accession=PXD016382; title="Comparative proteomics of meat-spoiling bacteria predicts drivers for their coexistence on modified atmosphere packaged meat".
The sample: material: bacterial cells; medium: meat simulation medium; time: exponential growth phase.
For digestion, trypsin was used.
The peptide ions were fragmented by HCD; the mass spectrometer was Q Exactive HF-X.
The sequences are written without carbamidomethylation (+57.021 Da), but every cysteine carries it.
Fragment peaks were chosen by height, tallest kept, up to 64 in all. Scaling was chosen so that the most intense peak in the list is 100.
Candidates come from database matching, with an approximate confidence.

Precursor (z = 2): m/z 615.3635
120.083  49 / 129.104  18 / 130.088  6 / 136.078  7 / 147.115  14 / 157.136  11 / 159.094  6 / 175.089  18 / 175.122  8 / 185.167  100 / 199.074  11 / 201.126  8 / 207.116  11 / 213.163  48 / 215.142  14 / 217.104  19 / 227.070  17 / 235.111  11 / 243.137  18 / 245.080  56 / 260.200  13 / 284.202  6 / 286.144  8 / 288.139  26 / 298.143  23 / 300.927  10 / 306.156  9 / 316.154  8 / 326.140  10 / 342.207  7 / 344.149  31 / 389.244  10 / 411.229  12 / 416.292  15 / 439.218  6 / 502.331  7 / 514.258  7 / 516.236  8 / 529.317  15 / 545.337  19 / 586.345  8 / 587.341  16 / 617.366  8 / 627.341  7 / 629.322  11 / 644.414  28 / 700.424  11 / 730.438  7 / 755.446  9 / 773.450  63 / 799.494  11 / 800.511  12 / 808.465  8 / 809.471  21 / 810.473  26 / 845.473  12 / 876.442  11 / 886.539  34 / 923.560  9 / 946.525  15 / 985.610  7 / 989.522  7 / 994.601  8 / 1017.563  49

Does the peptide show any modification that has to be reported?
No, nothing to report.

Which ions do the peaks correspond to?
y1 147.12; y3 389.24; y4 502.33; y5 617.37; y6 730.44; y7 845.47; y8 946.53; y9 1017.56; b2 213.16; b3 284.20; y1-H2O 129.10; y1-NH3 130.09; a2 185.17; internal-IDI 342.21; internal-DID 344.15

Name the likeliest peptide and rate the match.
  IVATDIDIIEK (confidence 0.98)